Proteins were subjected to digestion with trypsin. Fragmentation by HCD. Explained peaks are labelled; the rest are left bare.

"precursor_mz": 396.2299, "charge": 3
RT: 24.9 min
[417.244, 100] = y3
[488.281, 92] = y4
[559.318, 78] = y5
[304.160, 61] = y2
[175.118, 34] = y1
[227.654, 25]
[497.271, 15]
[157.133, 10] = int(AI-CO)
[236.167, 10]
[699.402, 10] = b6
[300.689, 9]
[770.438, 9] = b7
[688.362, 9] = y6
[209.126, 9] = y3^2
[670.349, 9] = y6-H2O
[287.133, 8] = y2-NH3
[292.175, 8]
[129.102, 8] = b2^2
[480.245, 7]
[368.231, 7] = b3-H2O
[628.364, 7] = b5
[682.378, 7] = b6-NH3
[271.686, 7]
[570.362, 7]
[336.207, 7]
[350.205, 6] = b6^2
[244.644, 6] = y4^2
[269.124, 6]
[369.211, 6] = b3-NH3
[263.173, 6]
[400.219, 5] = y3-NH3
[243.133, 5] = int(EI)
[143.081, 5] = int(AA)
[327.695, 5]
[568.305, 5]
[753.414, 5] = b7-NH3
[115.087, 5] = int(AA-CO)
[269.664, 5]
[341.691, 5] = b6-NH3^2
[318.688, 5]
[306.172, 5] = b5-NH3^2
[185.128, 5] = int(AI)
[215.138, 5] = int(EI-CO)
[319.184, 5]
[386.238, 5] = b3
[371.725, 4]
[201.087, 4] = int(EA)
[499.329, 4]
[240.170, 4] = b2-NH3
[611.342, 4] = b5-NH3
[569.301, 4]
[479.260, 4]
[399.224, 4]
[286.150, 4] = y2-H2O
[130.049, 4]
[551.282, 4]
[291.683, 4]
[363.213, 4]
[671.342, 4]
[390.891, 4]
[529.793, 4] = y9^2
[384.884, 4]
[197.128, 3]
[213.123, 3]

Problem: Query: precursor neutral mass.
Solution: Using (m/z − 1.00728) × 3, the mass is 1185.668 Da.

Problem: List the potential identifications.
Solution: KKEIEAAIER
Match confidence: confident

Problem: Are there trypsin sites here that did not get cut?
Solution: missed=2; after K1 and K2.